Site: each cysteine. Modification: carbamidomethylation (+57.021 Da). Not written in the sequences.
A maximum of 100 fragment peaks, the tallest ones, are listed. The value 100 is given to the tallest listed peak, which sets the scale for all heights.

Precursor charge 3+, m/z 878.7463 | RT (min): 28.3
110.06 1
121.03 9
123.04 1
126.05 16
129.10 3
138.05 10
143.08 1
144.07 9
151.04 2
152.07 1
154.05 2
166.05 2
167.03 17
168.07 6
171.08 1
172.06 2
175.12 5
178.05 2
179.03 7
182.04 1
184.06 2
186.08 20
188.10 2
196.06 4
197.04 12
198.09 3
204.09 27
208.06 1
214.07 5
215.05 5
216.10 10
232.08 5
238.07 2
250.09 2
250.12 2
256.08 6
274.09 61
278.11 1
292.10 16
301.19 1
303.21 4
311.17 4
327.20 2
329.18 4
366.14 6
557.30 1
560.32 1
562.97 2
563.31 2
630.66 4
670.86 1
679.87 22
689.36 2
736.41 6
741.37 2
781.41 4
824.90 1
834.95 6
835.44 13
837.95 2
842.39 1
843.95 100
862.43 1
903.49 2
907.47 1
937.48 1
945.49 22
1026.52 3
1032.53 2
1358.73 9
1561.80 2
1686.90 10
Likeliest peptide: NTLPTKETIEQEKR plus O-linked sugar of composition HexNAc1Hex1NeuAc2 (+947.323 Da), site not determined
Reliability: 0.90
Marked peaks: 138.05: oxonium HexNAc fragment | 144.07: oxonium HexNAc fragment | 168.07: oxonium HexNAc-2H2O | 175.12: y1 | 186.08: oxonium HexNAc-H2O | 188.10: a2 | 198.09: b2-H2O | 204.09: oxonium HexNAc | 216.10: b2 | 274.09: oxonium NeuAc-H2O | 292.10: oxonium NeuAc | 301.19: a3 | 303.21: y2 | 311.17: b3-H2O | 327.20: int. PTK | 329.18: b3 | 366.14: oxonium HexHexNAc | 560.32: y4 | 562.97: Y0^3+ | 563.31: Y0^3+ M+1 | 630.66: Y1^3+ | 670.86: y11-H2O^2+ | 679.87: y11^2+ | 689.36: y5 | 736.41: y12^2+ | 843.95: Y0^2+ | 903.49: y7 | 945.49: Y1^2+ | 1032.53: y8 | 1358.73: y11 | 1686.90: Y0

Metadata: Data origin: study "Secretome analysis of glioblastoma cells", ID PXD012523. Organism: Homo sapiens. Sample details: strain: LN308 glioblastoma cell line; material: conditioned medium (secretome); medium: serum-free DMEM; extract: ethanol-precipitated proteins, tryptic digest. The proteins were cleaved with trypsin. Instrument: Q Exactive; fragmentation: HCD.